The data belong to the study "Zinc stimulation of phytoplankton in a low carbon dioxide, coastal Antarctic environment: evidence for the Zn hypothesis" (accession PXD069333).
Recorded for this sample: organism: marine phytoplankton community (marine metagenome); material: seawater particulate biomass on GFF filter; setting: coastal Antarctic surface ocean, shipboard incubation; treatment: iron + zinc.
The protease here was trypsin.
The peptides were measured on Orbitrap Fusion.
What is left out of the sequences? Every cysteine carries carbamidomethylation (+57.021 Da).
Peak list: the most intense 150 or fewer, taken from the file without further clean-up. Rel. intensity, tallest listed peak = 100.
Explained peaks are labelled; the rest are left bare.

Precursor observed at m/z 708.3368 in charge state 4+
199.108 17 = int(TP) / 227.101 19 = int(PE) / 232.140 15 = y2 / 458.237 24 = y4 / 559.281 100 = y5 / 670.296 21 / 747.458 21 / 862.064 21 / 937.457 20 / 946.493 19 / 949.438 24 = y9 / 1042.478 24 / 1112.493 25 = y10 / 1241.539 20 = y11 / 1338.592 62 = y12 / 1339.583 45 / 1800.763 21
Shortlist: {"ALAGVDGVFHM(+15.99)AAVHPEYGFADTPEGR": 0.90}
Modifications: oxidation on M11; Calculated mass: 2829.3181 Da; Matched intensity: 61%; Bonds covered: 7 of 26; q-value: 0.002